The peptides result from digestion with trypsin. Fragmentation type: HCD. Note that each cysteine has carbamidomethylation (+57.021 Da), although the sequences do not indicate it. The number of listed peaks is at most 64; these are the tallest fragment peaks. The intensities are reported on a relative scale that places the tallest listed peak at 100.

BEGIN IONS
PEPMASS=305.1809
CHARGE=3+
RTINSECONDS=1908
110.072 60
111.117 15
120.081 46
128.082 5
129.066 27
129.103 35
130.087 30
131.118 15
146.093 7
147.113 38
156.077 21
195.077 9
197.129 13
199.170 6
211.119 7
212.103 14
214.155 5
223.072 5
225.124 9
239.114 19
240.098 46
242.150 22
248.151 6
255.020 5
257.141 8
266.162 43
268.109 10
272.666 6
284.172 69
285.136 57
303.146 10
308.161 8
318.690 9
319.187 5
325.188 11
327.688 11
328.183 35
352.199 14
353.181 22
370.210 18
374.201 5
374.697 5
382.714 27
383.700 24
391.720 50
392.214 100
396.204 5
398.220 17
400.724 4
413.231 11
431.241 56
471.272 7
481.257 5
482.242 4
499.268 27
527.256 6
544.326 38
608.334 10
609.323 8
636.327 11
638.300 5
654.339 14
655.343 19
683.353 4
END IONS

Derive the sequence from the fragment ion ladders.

Neutral precursor mass: 912.521 Da, from m/z 305.1809 at charge 3+.

y-ion series, C-terminus onward, starting at 19.018 (water plus a proton):
y1 147.113: +128.095 = K
y2 284.172: +137.059 = H
y3 431.241: +147.069 = F
y4 544.326: +113.085 = L/I
From the last y ion up to MH+: 369.20 = unidentified residues

Stepping through the b ions from the N-terminus, beginning from a proton (1.007):
b2 242.150: +241.143 = possibly L/I + Q
b3 370.210: +128.060 = Q

So far the sequence reads <gap 241.143>QLFHK, with masses in place of the unread parts. Leu and Ile weigh the same, so both are written L.

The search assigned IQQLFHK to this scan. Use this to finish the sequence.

- IQ: calculated 241.143, observed 241.143
Calculated mass 912.518 Da; observed 912.521 Da.

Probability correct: 99%
Fragment annotation: 110.072 imm H | 120.081 imm F | 129.103 y1-H2O | 130.087 y1-NH3 | 147.113 y1 | 214.155 a2 | 225.124 b2-NH3 | 242.150 b2 | 257.141 FH-CO internal | 266.162 y2-H2O | 272.666 y4^2 | 284.172 y2 | 285.136 FH internal | 328.183 y5-NH3^2 | 352.199 b3-H2O | 353.181 b3-NH3 | 370.210 b3 | 392.214 y6-NH3^2 | 398.220 LFH internal | 400.724 y6^2 | 413.231 y3-H2O | 431.241 y3 | 544.326 y4